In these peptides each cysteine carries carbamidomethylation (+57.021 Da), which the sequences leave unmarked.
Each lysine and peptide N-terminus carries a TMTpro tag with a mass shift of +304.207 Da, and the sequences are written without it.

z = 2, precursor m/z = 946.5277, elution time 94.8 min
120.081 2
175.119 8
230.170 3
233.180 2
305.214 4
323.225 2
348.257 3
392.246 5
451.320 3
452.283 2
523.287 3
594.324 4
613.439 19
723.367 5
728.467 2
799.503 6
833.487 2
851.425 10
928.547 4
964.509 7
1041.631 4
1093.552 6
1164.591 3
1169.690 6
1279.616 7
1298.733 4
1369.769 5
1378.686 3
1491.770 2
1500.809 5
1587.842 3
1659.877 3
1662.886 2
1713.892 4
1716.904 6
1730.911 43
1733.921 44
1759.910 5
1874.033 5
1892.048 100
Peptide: SMAEQIEADVILLR, high, 99%
Elemental formula: C76[13C]7H143N19[15N]2O26S; Monoisotopic mass: 1891.0409 Da; Intensity explained: 62%; Cleavages seen: 12 of 13; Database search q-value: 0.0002; Source protein: GTP-binding protein 1 (Gtpbp1, D2XV59); Precursor neutral mass: 1891.041 Da; Residues the ladder does not order: none
Fragment assignments: {"175.12": "y1", "305.21": "whole tag", "392.25": "b1", "523.29": "b2", "594.32": "b3", "613.44": "y5", "723.37": "b4", "728.47": "y6", "799.50": "y7", "851.43": "b5", "928.55": "y8", "964.51": "b6", "1041.63": "y9", "1093.55": "b7", "1164.59": "b8", "1169.69": "y10", "1279.62": "b9", "1298.73": "y11", "1369.77": "y12", "1378.69": "b10", "1491.77": "b11", "1500.81": "y13", "1892.05": "p"}

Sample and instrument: The sample was prepared from Rattus norvegicus. The sample: material: hippocampus; time: aged (70 weeks old at start); tmt mix: ethanol gavage and water gavage rats; fraction: 20. The enzyme used for digestion was trypsin. MS instrument: Q Exactive HF.